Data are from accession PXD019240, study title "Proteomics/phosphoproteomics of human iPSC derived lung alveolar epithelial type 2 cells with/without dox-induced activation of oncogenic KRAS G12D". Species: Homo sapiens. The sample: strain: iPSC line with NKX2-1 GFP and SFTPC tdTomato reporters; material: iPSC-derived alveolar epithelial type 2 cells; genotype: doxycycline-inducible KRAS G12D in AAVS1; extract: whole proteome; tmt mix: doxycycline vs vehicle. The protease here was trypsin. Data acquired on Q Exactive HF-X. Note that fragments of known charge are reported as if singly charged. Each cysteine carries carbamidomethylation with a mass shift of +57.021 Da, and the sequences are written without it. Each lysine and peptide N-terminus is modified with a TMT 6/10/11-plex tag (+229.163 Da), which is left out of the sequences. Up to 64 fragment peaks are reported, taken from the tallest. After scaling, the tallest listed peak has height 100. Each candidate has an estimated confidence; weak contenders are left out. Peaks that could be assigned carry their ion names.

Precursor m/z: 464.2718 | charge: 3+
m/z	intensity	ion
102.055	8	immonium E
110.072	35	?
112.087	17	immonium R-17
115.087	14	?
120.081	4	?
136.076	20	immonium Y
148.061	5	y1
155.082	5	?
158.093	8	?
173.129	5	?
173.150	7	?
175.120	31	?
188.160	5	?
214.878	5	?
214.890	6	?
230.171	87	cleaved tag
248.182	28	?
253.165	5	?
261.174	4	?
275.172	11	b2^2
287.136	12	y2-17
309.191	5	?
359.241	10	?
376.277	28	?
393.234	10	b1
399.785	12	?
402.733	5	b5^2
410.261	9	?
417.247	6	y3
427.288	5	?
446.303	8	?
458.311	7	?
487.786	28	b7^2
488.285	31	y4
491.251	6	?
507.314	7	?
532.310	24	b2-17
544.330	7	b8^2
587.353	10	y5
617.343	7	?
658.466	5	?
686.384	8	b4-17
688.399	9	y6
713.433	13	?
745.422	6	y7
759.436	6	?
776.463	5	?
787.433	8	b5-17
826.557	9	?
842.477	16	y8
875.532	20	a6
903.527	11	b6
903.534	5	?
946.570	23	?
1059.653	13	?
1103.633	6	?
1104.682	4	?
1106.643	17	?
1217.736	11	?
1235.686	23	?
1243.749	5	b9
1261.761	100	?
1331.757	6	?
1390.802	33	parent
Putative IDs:
1. YRPGTVALRE: 99%
Mods: only the fixed ones; Calculated mass: 1389.7931 Da; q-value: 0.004; Specificity: one end was not made by the enzyme; Order not shown by the fragments: none